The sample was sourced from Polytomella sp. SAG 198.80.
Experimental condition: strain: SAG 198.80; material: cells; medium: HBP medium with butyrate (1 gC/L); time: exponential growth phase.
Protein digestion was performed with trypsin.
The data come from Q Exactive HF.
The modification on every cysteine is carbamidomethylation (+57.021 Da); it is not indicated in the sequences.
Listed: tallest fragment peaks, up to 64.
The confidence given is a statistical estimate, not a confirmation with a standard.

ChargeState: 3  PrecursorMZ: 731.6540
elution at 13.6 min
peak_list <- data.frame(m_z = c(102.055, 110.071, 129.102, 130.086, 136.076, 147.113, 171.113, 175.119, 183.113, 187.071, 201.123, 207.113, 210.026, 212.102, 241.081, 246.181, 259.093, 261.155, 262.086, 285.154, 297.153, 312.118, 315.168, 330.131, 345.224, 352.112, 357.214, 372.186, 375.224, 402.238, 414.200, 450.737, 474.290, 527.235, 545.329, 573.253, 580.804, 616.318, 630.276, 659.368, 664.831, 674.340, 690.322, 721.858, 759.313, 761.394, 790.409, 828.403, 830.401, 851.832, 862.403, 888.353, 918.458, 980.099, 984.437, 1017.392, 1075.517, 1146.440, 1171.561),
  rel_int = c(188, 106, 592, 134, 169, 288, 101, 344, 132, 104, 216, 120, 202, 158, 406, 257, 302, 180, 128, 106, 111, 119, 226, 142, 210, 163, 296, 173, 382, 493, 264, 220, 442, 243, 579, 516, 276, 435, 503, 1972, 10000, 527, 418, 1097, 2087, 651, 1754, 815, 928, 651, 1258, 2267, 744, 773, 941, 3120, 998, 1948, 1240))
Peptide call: KGEEEGEEEEEQMNAVEVK [0.99]
Modifications: none
Chemical formula: C88H141N23O40S
Mass error: -1.1 ppm
Intensity explained: 47%
Bond coverage: 15 of 18
Protein match: Uncharacterized protein (PPAR00522_LOCUS17545, A0A7S0VER7)
Location: 132-150
Measured neutral mass: 2191.940 Da
Peak assignments:
b9 1017.392
b8 888.353
b7 759.313
y6 659.368
b10 1146.440
y7 790.409
y8 918.458
b15-NH3++ 851.832
y1-H2O 129.102
y5 545.329
b5 573.253
b6 630.276
y4 474.290
internal EE-H2O 241.081
y3 375.224
internal EE 259.093
y3-H2O 357.214
y1 147.113
internal NAVE 414.200
y2 246.181
b3 315.168
y8-H2O++ 450.737
imm(E) 102.055
y1-NH3 130.086
b3-H2O 297.153
internal NAV 285.154
internal GE 187.071
internal AV 171.113